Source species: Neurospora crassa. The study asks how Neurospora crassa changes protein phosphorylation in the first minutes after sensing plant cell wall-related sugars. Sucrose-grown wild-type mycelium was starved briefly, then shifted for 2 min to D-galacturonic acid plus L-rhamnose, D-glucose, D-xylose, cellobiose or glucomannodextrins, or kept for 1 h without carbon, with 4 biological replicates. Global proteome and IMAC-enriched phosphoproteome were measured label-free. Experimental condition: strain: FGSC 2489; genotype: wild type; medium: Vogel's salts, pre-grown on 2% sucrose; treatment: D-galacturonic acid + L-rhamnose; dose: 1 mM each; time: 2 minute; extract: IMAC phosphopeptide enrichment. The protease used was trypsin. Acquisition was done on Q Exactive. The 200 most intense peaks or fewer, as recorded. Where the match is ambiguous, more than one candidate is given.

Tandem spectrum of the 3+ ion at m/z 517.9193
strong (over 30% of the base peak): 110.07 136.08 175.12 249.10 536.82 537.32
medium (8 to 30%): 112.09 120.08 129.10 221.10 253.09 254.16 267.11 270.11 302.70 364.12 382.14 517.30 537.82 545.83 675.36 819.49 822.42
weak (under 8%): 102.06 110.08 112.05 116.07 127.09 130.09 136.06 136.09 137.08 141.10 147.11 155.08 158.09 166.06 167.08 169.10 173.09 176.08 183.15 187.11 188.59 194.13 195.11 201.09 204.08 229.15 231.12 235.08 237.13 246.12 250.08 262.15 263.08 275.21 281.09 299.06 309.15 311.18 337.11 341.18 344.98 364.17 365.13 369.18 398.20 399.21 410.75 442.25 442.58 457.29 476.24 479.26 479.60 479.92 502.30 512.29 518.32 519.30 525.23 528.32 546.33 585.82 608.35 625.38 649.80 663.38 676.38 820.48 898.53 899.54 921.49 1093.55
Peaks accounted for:
y_10-H3PO4^2+ 536.82
y_10-H3PO4^2+ 13C 537.32
imm(H) 110.07
b_2-H2O 249.10
y_1 175.12
int. PR 254.16
b_3-H2O 364.12
y_10-H3PO4^2+ 13C2 537.82
b_2 267.11
y_8-H3PO4 819.49
int. HD 253.09
imm(R-NH3) 112.09
b_3 382.14
y_4 457.29
y_8-H3PO4 13C 820.48
y_10^2+ 585.82
int. PP 195.11
int. GP 155.08
y_1-NH3 158.09
int. GP-CO 127.09
y_6-H3PO4 625.38
a_1 102.06
y_4^2+ 229.15
b_3-H2O 13C 365.13
b_5-H2O^2+ 309.15
First choice: EHDPRPPS[+79.9663]VGPKR, 98%
Mods: phosphorylation on S8; Elemental formula: C63H103N22O22P; Precursor neutral mass: 1550.736 Da; Order not shown by the fragments: E1-H2, P4-V9, G10-K12